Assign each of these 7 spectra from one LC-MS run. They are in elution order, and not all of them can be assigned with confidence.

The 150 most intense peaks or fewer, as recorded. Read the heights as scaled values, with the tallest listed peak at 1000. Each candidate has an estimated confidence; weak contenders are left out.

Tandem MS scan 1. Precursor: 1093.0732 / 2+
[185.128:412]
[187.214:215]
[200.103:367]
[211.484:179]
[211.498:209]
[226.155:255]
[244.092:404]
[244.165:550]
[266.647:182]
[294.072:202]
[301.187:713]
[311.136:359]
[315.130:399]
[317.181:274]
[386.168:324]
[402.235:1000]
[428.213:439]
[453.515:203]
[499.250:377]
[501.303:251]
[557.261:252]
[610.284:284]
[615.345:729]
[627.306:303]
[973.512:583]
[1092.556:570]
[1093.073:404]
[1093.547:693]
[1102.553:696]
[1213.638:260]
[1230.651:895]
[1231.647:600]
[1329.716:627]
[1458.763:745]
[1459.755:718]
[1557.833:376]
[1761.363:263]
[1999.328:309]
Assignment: LADQAQVEVKENMINVTGPK selected as M+1 (confidence 99%)
Molecular formula: C93H158N26O32S
Explained intensity: 72%
Ions assigned:
- y2+, 244.17
- y3+, 301.19
- y4+, 402.24
- y5+, 501.30
- y6+, 615.35
- y9+, 973.51
- y10+, 1102.55
- y11+, 1230.65
- y12+, 1329.72
- y13+, 1458.76
- y14+, 1557.83
- b2+, 185.13
- b4+, 428.21
- b5+, 499.25
- b6+, 627.31
- y2-H2O+, 226.16
- b6-NH3+, 610.28
- QA internal, 200.10
- DQ internal, 244.09
- ADQ internal, 315.13
- ADQA internal, 386.17
- y11+ isotope, 1231.65
- y13+ isotope, 1459.76

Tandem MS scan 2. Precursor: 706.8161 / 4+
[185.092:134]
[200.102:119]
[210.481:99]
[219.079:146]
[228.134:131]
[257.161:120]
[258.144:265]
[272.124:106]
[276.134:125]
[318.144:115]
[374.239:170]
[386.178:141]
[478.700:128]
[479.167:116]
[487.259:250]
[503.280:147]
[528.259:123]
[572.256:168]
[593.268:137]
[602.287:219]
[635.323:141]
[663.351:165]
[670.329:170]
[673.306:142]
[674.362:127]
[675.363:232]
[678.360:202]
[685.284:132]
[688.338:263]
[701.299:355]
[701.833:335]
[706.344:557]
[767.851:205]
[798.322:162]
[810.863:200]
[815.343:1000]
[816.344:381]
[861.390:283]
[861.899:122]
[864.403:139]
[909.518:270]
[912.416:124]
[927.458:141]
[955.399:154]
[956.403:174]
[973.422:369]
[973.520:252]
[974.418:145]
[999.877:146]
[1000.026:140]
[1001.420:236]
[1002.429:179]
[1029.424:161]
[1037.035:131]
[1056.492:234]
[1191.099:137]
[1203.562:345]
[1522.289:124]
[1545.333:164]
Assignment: NRDWENWTTSMAQFEDHATEVQK selected as M+1 (confidence 99%)
Molecular formula: C121H175N35O42S
Explained intensity: 55%
Ions assigned:
- y3+, 374.24
- y4+, 503.28
- y6+, 675.36
- y8+, 927.46
- y9+, 1056.49
- y10+, 1203.56
- y10++, 602.29
- y12++, 701.83
- y14++, 810.86
- y15++, 861.39
- b3+, 386.18
- b4+, 572.26
- b5+, 701.30
- b6+, 815.34
- b7+, 1001.42
- y2-H2O+, 257.16
- y2-NH3+, 258.14
- b6-NH3+, 798.32
- a5+, 673.31
- a7+, 973.42
- AQ internal, 200.10
- SM internal, 219.08
- VQ internal, 228.13
- QF internal, 276.13
- b6+ isotope, 816.34
- a7+ isotope, 974.42
- b7+ isotope, 1002.43

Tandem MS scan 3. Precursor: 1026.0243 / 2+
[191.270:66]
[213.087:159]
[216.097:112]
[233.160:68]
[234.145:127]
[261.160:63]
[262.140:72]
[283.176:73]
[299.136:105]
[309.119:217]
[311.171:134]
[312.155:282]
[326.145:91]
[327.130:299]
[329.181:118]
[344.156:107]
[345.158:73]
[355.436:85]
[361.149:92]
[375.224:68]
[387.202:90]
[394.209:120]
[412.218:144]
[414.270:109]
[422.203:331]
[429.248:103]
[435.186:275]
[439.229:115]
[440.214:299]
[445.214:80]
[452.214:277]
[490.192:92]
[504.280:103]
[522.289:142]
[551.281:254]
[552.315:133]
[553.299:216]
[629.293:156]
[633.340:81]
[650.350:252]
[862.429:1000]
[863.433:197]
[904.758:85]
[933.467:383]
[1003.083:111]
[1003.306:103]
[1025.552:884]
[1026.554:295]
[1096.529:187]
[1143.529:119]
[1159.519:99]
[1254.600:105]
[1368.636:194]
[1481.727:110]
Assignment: QGGTLLINSAYAPDVVW[Dioxidation]SK (confidence 90%)
Molecular formula: C92H143N23O30
Explained intensity: 56%
Ions assigned:
- y2+, 234.15
- y3+, 452.21
- y4+, 551.28
- y5+, 650.35
- y7+, 862.43
- y8+, 933.47
- y9+, 1096.53
- y11+, 1254.60
- y12+, 1368.64
- y13+, 1481.73
- b4+, 344.16
- y3-NH3+, 435.19
- b4-H2O+, 326.15
- b4-NH3+, 327.13
- b5-H2O+, 439.23
- b5-NH3+, 440.21
- b6-H2O+, 552.32
- b6-NH3+, 553.30
- PD internal, 213.09
- GGT internal, 216.10
- PDV internal, 312.16
- GGTL internal, 329.18
- PDVVW[Dioxidation] internal, 629.29
- y7+ isotope, 863.43

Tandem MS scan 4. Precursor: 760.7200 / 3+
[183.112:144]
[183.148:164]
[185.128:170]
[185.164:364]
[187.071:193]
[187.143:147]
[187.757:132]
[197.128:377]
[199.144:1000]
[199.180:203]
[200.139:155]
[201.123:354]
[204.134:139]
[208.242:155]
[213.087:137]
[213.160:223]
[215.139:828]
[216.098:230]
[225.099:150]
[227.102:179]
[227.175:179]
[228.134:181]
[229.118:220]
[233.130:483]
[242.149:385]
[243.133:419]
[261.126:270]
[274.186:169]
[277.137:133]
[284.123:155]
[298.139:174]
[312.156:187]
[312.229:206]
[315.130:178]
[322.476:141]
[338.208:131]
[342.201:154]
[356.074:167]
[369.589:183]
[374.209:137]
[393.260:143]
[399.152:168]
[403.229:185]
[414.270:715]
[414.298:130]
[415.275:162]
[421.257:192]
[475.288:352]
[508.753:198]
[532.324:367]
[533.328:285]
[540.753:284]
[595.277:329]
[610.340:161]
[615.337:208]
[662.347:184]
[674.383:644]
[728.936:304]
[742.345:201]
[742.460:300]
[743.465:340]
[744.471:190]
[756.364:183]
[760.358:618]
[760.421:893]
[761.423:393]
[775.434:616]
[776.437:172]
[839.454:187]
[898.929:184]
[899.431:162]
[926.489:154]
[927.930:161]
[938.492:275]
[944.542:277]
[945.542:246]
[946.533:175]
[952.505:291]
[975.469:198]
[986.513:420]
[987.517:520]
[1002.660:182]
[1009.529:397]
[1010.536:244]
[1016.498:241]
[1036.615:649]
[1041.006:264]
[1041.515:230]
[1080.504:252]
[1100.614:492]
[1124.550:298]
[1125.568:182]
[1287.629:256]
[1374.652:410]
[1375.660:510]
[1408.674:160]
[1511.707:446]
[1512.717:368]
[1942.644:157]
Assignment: VVILDEVHSYDAYTGTILDR selected as M+1 (confidence 90%)
Molecular formula: C102H159N25O34
Explained intensity: 28%
Ions assigned:
- y3+, 403.23
- y6+, 674.38
- y7+, 775.43
- y8+, 938.49
- y9+, 1009.53
- y10+, 1124.55
- y11+, 1287.63
- y12+, 1374.65
- y13+, 1511.71
- y13++, 756.36
- y16++, 927.93
- y18++, 1041.01
- b2+, 199.14
- b3+, 312.23
- y17-H2O++, 975.47
- b18-H2O++, 986.51
- ILD internal, 342.20
- y7+ isotope, 776.44
- y9+ isotope, 1010.54
- y18++ isotope, 1041.52
- y12+ isotope, 1375.66
- y13+ isotope, 1512.72

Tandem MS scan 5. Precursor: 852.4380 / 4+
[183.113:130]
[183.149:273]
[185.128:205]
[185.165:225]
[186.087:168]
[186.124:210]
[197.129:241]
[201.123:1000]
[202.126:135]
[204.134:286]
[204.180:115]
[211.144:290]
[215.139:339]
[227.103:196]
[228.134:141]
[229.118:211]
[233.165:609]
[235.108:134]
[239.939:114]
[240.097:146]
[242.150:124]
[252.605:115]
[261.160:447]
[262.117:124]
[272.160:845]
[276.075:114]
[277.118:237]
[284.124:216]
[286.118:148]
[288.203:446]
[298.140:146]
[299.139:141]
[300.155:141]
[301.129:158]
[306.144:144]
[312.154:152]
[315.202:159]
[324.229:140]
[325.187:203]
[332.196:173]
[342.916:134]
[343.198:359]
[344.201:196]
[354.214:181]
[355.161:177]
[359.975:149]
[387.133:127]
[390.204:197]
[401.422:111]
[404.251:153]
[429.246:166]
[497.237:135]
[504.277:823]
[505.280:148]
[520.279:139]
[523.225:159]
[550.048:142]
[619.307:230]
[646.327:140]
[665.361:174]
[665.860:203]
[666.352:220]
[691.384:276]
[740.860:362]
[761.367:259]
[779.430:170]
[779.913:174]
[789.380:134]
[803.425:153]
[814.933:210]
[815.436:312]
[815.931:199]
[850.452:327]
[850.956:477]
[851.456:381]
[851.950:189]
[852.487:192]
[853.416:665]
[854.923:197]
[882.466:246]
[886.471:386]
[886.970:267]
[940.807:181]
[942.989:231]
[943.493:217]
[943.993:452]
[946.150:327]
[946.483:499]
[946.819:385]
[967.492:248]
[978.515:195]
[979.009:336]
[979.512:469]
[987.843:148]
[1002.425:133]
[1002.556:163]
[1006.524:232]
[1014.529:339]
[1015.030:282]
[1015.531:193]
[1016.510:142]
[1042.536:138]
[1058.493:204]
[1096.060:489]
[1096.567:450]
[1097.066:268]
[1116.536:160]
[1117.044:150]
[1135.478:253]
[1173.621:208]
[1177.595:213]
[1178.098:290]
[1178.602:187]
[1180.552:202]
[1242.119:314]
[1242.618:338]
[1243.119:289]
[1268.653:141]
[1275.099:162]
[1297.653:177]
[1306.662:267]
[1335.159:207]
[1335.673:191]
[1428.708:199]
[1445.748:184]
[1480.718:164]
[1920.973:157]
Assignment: SLAAIDPAGKEYYAANAAALDRELQ[Deamidated]ALDSEIR (confidence 75%) or SLAAIDPAGKEYYAAN[Deamidated]AAALDRELQALDSEIR (confidence 10%) or anything else (confidence 15%)
Ions assigned (top candidate):
- y2+, 288.20
- y4+, 504.28
- y5+, 619.31
- y7+, 803.43
- y11++, 665.86
- y12+, 1445.75
- y13++, 779.91
- y13+++, 520.28
- y14++, 815.44
- y16++, 886.47
- y18++, 979.01
- y19++, 1014.53
- y20++, 1096.06
- y21++, 1177.60
- y22++, 1242.12
- y26+++, 946.15
- b2+, 201.12
- b3+, 272.16
- b4+, 343.20
- y12-NH3+, 1428.71
- y23-NH3++, 1297.65
- b2-H2O+, 183.11
- b4-H2O+, 325.19
- a4+, 315.20
- DPA internal, 284.12
- AID internal, 300.16
- YAA internal, 306.14
- PAGK internal, 354.21
- PAGKEY internal, 646.33
- b2+ isotope, 202.13
- y4+ isotope, 505.28
- y14++ isotope, 815.93
- y16++ isotope, 886.97
- y26+++ isotope, 946.48
- y26+++ 2nd isotope, 946.82
- y18++ isotope, 979.51
- y19++ isotope, 1015.03
- y19++ 2nd isotope, 1015.53
- y20++ isotope, 1096.57
- y20++ 2nd isotope, 1097.07
- y21++ isotope, 1178.10
- y21++ 2nd isotope, 1178.60
- y22++ isotope, 1242.62
- y22++ 2nd isotope, 1243.12

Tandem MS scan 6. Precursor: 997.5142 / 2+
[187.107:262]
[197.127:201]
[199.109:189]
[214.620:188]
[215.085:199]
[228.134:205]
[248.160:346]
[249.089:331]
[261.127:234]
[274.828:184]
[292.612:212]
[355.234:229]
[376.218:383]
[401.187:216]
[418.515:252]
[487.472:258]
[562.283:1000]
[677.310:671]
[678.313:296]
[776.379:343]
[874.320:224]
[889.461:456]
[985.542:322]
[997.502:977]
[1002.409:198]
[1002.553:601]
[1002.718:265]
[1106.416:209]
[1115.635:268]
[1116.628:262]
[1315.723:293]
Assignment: SVM[Oxidation]TMLAQ[Deamidated]LIIVDGEGATK (confidence 70%) or SVMTM[Oxidation]LAQLIIVDGEGATK selected as M+1 (confidence 15%)
Ions assigned (top candidate):
- y2+, 248.16
- y4+, 376.22
- y6+, 562.28
- y7+, 677.31
- y8+, 776.38
- y9+, 889.46
- y10+, 1002.55
- y11+, 1115.64
- y13+, 1315.72
- b2+, 187.11
- M[Oxidation]T internal, 249.09
- y7+ isotope, 678.31

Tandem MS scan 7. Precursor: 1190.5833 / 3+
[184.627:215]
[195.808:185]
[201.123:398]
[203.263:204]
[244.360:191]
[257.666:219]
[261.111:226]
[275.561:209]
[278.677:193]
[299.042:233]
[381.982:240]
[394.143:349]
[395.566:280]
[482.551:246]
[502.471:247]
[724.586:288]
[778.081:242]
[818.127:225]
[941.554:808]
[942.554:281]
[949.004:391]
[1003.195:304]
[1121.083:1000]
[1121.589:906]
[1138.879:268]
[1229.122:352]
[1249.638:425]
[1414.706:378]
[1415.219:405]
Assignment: TVFDMFIEESEPFTPEWAAAITDVPAETIRR selected as M+1 (confidence 60%) or anything else (confidence 40%)
Ions assigned:
- y8+, 941.55
- y20++, 1121.08
- y22++, 1229.12
- y25++, 1414.71
- b2+, 201.12
- FDM internal, 394.14
- y8+ isotope, 942.55
- y20++ isotope, 1121.59
- y25++ isotope, 1415.22

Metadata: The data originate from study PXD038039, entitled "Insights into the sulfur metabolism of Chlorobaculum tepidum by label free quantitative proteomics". The sample is from Chlorobaculum tepidum TLS. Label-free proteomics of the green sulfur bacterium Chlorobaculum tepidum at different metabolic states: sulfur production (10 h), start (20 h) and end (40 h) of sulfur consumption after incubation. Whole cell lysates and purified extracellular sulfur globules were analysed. Experimental condition: material: whole cell lysate; time: 20 hours post incubation. The digesting enzyme was trypsin. Fragmentation = HCD.